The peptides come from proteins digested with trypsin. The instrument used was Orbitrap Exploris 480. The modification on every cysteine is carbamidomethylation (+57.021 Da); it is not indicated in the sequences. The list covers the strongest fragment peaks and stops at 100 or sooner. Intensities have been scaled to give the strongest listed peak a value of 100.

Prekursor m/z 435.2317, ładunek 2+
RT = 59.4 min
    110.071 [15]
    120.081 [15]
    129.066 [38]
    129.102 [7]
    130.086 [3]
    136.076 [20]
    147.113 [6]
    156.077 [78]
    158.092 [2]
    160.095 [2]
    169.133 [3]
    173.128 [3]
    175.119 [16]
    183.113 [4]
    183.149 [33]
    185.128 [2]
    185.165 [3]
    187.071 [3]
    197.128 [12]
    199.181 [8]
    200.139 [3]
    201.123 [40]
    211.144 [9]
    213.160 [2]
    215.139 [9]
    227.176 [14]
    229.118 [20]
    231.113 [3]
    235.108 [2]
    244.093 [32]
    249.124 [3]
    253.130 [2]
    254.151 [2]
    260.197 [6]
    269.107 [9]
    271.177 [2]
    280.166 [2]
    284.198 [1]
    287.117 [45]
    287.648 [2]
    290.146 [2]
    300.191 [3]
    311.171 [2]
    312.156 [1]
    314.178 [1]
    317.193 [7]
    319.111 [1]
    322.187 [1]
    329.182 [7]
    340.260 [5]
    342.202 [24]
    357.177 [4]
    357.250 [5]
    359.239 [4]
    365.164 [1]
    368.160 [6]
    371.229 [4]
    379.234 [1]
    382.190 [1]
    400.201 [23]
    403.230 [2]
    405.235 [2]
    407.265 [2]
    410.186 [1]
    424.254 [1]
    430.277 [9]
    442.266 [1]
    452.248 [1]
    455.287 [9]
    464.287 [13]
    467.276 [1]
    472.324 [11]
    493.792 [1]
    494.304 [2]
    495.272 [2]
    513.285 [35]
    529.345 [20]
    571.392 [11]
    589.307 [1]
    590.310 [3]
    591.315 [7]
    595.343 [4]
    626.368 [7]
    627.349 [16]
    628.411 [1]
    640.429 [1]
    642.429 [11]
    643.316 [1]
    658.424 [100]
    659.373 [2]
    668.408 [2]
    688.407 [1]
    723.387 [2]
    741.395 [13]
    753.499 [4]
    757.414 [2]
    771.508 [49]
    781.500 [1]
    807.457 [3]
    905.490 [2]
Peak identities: 110.071 = immonium H, 129.066 = b2, 156.077 = y1, 244.093 = b3, 269.107 = y2-H2O, 287.117 = y2, 329.182 = a4, 340.260 = int(ILL), 342.202 = int(DIL), 357.177 = b4, 382.190 = y3-H2O, 400.201 = y3, 452.248 = b5-H2O, 455.287 = int(DILL), 495.272 = y4-H2O, 513.285 = y4, 626.368 = y5, 723.387 = y6-H2O, 741.395 = y6
Match: GADILLMH (0.99)
PTMs: none
Chemical formula: C38H64N10O11S
Monoisotopic mass: 868.4477 Da
Error: +1.3 ppm
Matched intensity: 37%
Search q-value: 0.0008
Measured neutral mass: 868.449 Da
Residues the ladder does not order: G1-A2